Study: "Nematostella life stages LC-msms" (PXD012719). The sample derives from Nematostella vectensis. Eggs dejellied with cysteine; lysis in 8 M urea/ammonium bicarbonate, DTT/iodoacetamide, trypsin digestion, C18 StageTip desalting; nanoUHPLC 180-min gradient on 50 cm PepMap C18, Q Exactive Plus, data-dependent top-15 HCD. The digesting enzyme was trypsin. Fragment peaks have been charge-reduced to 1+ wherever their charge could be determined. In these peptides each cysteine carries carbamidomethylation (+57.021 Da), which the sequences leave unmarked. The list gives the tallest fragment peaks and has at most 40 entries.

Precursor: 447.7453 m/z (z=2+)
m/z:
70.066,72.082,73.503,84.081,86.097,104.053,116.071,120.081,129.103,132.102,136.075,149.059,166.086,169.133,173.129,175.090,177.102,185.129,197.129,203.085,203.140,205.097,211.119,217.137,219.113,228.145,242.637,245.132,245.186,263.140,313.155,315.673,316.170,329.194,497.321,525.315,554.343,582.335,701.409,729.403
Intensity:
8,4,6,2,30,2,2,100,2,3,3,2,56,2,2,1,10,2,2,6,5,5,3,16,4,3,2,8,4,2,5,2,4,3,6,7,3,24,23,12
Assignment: ARTPVGFF
Assignment confidence: 0.98
Modified residues: none
Elemental formula: C43H63N11O10
Cleavages seen: 5 of 7
Protein: Vitellogenin (NEMVEDRAFT_v1g205229, A7S177)
Protein positions: 1284-1291
Cleavage: one end was not made by the enzyme
Residues the ladder does not order: A1-R2, P4-V5
Peak annotations: 70.066: imm. P; 72.082: imm. V; 120.081: imm. F; 166.086: y1; 169.133: internal-PV-CO; 177.102: internal-GF-CO; 197.129: internal-PV; 205.097: internal-GF; 211.119: b2-NH3; 228.145: b2; 313.155: y2; 329.194: b3; 497.321: a5; 525.315: b5; 554.343: a6; 582.335: b6; 701.409: a7; 729.403: b7